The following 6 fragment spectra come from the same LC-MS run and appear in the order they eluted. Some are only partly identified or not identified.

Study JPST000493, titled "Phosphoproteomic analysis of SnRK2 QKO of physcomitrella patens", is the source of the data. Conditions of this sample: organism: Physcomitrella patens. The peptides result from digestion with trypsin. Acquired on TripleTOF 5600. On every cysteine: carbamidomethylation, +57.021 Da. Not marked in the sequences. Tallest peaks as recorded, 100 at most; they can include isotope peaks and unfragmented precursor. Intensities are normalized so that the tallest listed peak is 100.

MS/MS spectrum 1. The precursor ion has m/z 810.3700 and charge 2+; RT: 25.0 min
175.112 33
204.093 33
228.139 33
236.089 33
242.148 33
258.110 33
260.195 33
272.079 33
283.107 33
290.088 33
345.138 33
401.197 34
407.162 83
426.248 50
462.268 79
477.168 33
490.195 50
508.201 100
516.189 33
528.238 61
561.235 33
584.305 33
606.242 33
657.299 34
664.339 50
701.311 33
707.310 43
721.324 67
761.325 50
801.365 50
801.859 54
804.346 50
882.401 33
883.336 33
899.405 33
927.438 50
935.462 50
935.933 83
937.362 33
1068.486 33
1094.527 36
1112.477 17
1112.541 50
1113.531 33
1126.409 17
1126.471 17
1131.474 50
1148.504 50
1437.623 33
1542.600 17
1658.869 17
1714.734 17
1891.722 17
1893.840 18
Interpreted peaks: b3-NH3 = 283.107, y3 = 407.162, y4-H2O = 490.195, b7 = 657.299, y6 = 721.324, prec-H2O(2+) = 801.365, prec-NH3(2+) = 801.859, b9-NH3 = 882.401, b11-H2O = 1094.527, b11 = 1112.541
ID: GQNTAGQEINVTCEV
Est. probability: 0.90
Elemental formula: C64H106N20O27S | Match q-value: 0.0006 | Peptide ends: one end was not made by the enzyme

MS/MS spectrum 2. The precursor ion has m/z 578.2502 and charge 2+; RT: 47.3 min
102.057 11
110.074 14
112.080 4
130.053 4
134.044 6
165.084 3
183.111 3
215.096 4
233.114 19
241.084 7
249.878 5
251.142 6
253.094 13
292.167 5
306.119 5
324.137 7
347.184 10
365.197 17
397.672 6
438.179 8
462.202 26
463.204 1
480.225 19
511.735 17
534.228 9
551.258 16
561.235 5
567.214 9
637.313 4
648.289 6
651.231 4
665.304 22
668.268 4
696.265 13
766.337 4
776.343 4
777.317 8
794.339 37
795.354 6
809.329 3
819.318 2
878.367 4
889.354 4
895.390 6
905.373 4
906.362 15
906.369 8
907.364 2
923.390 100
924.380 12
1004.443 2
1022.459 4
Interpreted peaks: y1 = 134.044, b2-H3PO4 = 183.111, y2 = 233.114, a2 = 253.094, a6 = 668.268, b6 = 696.265, a8 = 895.390, b8-H2O = 905.373, b8-NH3 = 906.362, b8-NH3+i = 907.364, b8 = 923.390, b9-H2O = 1004.443, b9 = 1022.459
ID: IS[Phospho]SDVNLNVD
Est. probability: 0.55
Also possible: ISS[Phospho]DVNLNVD - 0.40
Same sequence; the site is what is uncertain.

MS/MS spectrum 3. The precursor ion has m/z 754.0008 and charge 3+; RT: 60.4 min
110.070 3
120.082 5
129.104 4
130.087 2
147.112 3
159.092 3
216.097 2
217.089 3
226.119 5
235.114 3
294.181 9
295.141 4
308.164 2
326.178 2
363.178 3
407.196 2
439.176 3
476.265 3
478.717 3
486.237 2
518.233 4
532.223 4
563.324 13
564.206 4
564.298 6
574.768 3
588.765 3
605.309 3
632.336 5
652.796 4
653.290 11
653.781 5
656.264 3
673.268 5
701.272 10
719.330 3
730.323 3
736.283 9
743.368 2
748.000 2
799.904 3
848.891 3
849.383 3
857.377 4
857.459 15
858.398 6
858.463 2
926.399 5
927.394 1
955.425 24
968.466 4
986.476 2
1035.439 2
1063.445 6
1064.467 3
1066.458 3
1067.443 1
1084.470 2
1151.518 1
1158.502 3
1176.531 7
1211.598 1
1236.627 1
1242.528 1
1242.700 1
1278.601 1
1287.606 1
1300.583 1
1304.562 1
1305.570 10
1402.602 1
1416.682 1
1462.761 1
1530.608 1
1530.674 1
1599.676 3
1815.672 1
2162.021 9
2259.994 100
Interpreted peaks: immonium H = 110.070, immonium F = 120.082, y1-H2O = 129.104, y1-NH3 = 130.087, y1 = 147.112, immonium W = 159.092, y2 = 294.181, internal-HPQ = 363.178, internal-PQHL = 476.265, b8(2+) = 532.223, b4 = 564.206, b9(2+) = 588.765, y6-H3PO4 = 632.336, b10(2+) = 653.290, a5 = 673.268, b5 = 701.272, y6 = 730.323, prec-H2O(3+) = 748.000, y14-H3PO4(2+) = 799.904, y14(2+) = 848.891, y8-H3PO4 = 857.459, y8-H3PO4+i = 858.463, y8 = 955.425, y9-H3PO4 = 986.476, a8 = 1035.439, b8 = 1063.445, y9-H2O = 1066.458, y9-NH3 = 1067.443, y9 = 1084.470, b9-H2O = 1158.502, b9 = 1176.531, y11-H3PO4 = 1236.627, b10 = 1305.570, b11 = 1402.602, b12 = 1530.674, b13-H2O = 1599.676, prec = 2259.994
ID: FDWDHPQHLQ[Deamidated]PQSPT[Phospho]AFK
Est. probability: 0.90
Elemental formula: C101H139N26O32P

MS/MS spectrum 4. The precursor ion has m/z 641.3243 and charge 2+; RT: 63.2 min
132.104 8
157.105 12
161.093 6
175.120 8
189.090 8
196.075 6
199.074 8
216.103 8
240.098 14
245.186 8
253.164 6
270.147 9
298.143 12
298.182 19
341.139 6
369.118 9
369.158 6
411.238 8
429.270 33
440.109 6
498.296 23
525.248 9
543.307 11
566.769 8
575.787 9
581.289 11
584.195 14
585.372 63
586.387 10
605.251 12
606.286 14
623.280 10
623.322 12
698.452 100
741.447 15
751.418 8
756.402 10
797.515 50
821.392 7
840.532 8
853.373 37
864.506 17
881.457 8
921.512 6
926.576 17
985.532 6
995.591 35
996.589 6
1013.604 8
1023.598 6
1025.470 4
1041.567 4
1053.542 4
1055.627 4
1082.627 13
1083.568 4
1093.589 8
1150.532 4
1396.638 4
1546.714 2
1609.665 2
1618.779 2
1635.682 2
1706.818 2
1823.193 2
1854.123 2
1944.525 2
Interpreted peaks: y1 = 132.104, a2 = 161.093, b2 = 189.090, y2 = 245.186, y4 = 429.270, y9-H3PO4(2+) = 498.296, b10-H2O(2+) = 566.769, b10(2+) = 575.787, b5 = 584.195, y5 = 585.372, y6 = 698.452, y7 = 797.515, b7 = 853.373, y8 = 926.576, y9-H3PO4 = 995.591, y9-H3PO4+i = 996.589, y10-H3PO4 = 1082.627, b10 = 1150.532
ID: TSS[Phospho]EVIRPSLL
Est. probability: 0.95
Elemental formula: C52H93N14O21P | Peptide ends: one end was not made by the enzyme

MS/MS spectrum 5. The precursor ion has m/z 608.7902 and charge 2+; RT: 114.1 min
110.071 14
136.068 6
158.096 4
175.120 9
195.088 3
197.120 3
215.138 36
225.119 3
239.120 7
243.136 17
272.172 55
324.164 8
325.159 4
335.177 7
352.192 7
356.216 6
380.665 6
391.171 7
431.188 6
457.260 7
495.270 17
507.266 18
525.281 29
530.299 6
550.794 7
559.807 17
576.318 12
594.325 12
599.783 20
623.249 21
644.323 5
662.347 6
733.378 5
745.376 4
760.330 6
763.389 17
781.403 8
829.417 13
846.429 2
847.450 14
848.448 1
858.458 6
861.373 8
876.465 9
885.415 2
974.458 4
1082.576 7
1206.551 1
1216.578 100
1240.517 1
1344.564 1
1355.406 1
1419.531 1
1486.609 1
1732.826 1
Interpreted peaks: immonium H = 110.071, y1-NH3 = 158.096, y1 = 175.120, a2 = 215.138, b2-H2O = 225.119, b2 = 243.136, y2 = 272.172, b3 = 356.216, y6(2+) = 380.665, y7(2+) = 431.188, b4 = 457.260, y9-H3PO4(2+) = 495.270, y5-H3PO4 = 525.281, prec-H3PO4(2+) = 559.807, b5-H2O = 576.318, b5 = 594.325, prec-H2O(2+) = 599.783, y5 = 623.249, y6-H3PO4 = 662.347, y6 = 760.330, y7-H3PO4 = 763.389, b8-H3PO4 = 847.450, b8-H3PO4+i = 848.448, y7 = 861.373, y8-H3PO4 = 876.465, y8 = 974.458, prec = 1216.578
ID: EIITHPSS[Phospho]PR
Est. probability: 0.95
Elemental formula: C49H82N15O19P | Peptide ends: one end was not made by the enzyme

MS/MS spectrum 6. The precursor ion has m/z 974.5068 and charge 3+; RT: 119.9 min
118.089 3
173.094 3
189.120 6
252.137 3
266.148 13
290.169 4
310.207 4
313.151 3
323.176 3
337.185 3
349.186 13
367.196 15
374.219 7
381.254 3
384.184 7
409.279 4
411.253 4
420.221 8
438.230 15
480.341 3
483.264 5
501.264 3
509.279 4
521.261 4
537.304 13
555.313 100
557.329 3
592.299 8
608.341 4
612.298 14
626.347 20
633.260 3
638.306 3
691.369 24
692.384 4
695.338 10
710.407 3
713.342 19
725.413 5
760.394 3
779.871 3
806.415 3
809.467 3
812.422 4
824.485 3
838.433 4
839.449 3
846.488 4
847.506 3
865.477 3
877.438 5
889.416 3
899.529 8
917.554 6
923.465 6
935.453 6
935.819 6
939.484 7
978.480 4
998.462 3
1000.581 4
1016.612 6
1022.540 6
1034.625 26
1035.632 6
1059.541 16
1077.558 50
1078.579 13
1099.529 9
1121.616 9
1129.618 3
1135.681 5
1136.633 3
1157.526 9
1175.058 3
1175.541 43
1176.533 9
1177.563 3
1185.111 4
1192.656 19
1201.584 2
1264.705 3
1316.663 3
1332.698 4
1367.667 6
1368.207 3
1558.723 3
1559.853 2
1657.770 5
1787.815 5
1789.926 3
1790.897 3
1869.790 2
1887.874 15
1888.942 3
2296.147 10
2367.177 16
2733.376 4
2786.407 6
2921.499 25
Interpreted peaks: y1 = 118.089, y2 = 189.120, internal-APP = 266.148, y3 = 290.169, internal-PSAG = 313.151, b4-H3PO4 = 337.185, internal-PPAT = 367.196, internal-PSAGA = 384.184, internal-PIVV = 409.279, internal-PPATA = 438.230, y6-H2O = 537.304, y6 = 555.313, b7-H3PO4 = 592.299, y7-H2O = 608.341, y7 = 626.347, b6 = 633.260, b8-H3PO4 = 691.369, y8 = 725.413, y9 = 824.485, b10-H3PO4 = 877.438, b11-H3PO4 = 978.480, y11-H2O = 1016.612, y11 = 1034.625, y11+i = 1035.632, b12-H3PO4 = 1077.558, y12 = 1135.681, b12-H2O = 1157.526, b12 = 1175.541, y13 = 1264.705, b15-H3PO4 = 1332.698, b17 = 1558.723, b18 = 1657.770, b20-H3PO4 = 1789.926, b20 = 1887.874, b24 = 2296.147, b25 = 2367.177, b29 = 2733.376, b30-H2O = 2786.407, prec = 2921.499
ID: VAS[Phospho]PPTGVGETVPSAGAVETPIVVAPPATAV
Est. probability: 0.80
Also possible: VASPPT[Phospho]GVGETVPSAGAVETPIVVAPPATAV - 0.10
Same sequence; the site is what is uncertain.